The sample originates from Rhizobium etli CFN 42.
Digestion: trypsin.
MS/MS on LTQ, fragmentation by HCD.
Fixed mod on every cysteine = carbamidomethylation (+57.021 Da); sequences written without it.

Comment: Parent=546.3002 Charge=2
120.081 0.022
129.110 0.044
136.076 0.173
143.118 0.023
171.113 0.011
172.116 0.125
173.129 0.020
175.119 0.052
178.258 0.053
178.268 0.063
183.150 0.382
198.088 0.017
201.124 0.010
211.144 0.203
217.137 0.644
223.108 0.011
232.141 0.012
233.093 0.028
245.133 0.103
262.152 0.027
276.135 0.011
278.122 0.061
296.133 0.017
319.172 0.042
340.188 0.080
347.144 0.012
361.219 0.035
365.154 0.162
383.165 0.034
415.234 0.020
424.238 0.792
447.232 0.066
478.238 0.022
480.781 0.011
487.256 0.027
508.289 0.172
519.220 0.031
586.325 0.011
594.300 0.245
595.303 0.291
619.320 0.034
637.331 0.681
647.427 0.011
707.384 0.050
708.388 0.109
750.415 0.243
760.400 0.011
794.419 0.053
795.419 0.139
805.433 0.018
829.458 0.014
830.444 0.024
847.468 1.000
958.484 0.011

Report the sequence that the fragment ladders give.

The precursor ion (m/z 546.3002, charge 2+) has a neutral mass of 1090.586 Da.

In the y series, reading runs from the C-terminus and begins at water plus a proton (19.018):
y1 175.119: +156.101 = R
y2 262.152: +87.033 = S
y3 361.219: +99.067 = V
y4 508.289: +147.070 = F
y5 637.331: +129.042 = E
y6 750.415: +113.084 = L/I
y7 847.468: +97.053 = P
Mass difference, last y ion to MH+: 244.13 = possibly F + P, or L/I + M

Starting from a proton (1.007), the b series reads from the N-terminus:
b2 245.133: +244.126 = possibly F + P, or L/I + M
b(n) 830.444: +585.311 = a gap, not read here
Taking water and the last b ion from MH+ leaves 243.14 = possibly D + K, or R + S

Putting the steps together: [244.126 Da]PLEFVSR. This is not a full sequence. Leu and Ile weigh the same, so both are written L.

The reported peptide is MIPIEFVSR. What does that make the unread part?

244.126 = MI (calculated 244.125)
The peptide's calculated mass is 1090.585 Da.

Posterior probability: 0.99
Explained peaks:
Imm-F 120.081
y1 175.119
int(IP-CO) 183.150
int(IP) 211.144
a2 217.137
b2 245.133
y2 262.152
y5++ 319.172
int(PIE) 340.188
y3 361.219
y7-H2O++ 415.234
y7++ 424.238
y8++ 480.781
int(PIEF) 487.256
y4 508.289
int(PIEFV) 586.325
y5-H2O 619.320
y5 637.331
y6 750.415
y7-H2O 829.458
b7 830.444
y7 847.468